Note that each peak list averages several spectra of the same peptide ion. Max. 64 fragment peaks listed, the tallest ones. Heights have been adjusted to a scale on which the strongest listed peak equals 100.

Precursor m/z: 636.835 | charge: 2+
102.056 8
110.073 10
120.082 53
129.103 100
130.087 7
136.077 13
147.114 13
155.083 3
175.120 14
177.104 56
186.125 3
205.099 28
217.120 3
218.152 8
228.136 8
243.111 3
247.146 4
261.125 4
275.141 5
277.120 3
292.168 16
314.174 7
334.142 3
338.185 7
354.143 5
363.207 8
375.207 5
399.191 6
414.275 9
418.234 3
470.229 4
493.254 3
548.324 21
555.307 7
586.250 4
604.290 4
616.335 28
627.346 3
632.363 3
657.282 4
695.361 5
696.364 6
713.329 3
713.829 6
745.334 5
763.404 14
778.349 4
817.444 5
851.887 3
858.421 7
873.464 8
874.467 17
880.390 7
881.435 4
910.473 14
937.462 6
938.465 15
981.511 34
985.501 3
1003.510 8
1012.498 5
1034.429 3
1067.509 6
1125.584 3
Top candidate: YKAFFPTAEAK
Assignment confidence: 99%
Organism: Escherichia coli
Order taken from the database: P6-T7, A8-E9
Labelled peaks:
- 147.114: y1
- 218.152: y2
- 418.234: y4
- 616.335: y6
- 763.404: y7
- 910.473: y8
- 981.511: y9
- 555.307: y10++
- 292.168: b2
- 363.207: b3
- 129.103: y1-H2O
- 130.087: y1-NH3
- 275.141: b2-NH3
- 493.254: b4-NH3
- 399.191: PTAE internal
- 470.229: PTAEA internal
- 102.056: immonium E
- 120.082: immonium F
- 136.077: immonium Y

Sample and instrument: Origin (species): Escherichia coli. Fragmentation | HCD.